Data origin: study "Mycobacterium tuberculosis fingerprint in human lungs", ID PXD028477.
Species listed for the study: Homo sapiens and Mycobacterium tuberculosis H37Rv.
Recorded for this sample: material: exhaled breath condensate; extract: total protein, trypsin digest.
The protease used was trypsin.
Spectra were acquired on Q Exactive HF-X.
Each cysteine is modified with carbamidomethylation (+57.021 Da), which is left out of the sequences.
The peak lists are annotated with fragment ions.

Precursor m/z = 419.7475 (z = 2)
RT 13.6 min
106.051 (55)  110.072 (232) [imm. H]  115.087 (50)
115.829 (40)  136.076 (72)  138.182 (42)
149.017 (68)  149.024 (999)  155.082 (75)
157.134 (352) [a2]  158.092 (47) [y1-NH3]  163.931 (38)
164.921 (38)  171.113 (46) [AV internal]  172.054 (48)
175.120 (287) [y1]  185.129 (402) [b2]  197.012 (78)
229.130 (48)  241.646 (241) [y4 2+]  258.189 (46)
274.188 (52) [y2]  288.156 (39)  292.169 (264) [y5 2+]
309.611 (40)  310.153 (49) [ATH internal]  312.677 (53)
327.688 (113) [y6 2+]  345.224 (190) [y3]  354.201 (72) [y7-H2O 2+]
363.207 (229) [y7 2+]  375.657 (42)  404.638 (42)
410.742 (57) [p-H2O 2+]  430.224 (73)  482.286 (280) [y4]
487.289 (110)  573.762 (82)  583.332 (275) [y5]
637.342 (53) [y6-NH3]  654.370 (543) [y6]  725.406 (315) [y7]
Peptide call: LAATHAVR
How sure: confident, 99%
Competing matches: -
Precursor error: -2.0 ppm
Species: Mycobacterium tuberculosis
Neutral mass: 837.480 Da
Order taken from the database: none